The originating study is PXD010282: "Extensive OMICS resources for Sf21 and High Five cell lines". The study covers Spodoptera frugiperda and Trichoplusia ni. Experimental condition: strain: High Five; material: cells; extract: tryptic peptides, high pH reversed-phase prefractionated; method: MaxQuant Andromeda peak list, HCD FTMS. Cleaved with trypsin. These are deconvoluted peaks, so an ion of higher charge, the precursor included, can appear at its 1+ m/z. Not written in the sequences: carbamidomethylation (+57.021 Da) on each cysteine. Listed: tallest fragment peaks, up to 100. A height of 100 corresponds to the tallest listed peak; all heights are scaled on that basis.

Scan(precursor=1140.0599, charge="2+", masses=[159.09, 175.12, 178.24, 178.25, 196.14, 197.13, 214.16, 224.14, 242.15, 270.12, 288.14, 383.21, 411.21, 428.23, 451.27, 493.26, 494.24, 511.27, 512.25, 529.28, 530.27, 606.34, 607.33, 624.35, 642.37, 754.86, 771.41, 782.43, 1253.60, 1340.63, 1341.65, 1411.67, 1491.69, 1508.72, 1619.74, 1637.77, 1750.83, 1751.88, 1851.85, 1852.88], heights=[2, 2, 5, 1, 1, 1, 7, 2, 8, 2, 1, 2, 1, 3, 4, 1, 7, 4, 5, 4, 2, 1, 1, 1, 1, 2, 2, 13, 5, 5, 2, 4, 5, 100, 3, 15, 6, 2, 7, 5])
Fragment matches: 175.12 -> y1 +R | 451.27 -> y3 +YL | 782.43 -> y6 +SMI | 1253.60 -> y11 | 1340.63 -> y12 +S | 1411.67 -> y13 +A | 1508.72 -> y14 +P | 754.86 -> y14^2 | 1637.77 -> y15 +E | 1750.83 -> y16 +L | 242.15 -> b2 +QI | 428.23 -> b3 +W | 529.28 -> b4 +T | 642.37 -> b5 +L | 771.41 -> b6 +E | 1491.69 -> y14-NH3 | 1619.74 -> y15-H2O | 224.14 -> b2-H2O | 411.21 -> b3-NH3 | 511.27 -> b4-H2O | 512.25 -> b4-NH3 | 624.35 -> b5-H2O | 214.16 -> a2 | 270.12 -> internal WT-H2O | 288.14 -> internal WT | 159.09 -> imm. W
Ranking:
1) QIWTLEPASGNANDSMIYLR (very high)
Modifications: none; Formula: C100H155N27O32S; Calculated mass: 2278.1052 Da; Precursor error: +0.0 ppm; Neutral mass: 2278.105 Da; Residues the ladder does not order: Q1-I2, G10-D14, S15-I17, Y18-L19